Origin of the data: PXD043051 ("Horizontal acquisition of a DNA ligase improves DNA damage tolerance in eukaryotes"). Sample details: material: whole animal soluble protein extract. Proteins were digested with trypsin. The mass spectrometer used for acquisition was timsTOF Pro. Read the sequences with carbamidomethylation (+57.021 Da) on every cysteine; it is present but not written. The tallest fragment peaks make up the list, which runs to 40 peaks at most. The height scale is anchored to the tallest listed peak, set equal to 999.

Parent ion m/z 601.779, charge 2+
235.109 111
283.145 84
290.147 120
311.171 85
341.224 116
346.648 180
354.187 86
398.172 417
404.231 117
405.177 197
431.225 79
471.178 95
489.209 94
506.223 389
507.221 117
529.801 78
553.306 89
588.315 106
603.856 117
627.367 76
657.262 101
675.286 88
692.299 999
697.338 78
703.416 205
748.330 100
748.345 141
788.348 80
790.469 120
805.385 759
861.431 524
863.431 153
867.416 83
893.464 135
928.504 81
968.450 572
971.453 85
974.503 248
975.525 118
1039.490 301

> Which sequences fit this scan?
YAYLWTDDR - near certain, 99%

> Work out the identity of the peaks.
y2 (290.147) | y3 (405.177) | y4 (506.223) | y5 (692.299) | y5^2 (346.648) | y6 (805.385) | y7 (968.450) | y8 (1039.490) | b2 (235.109) | b3 (398.172) | b5 (697.338) | y5-17 (675.286) | y6-17 (788.348)

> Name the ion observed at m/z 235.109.
What appears at m/z 235.109 is b2, namely the first 2 residues (YA), charge 1+.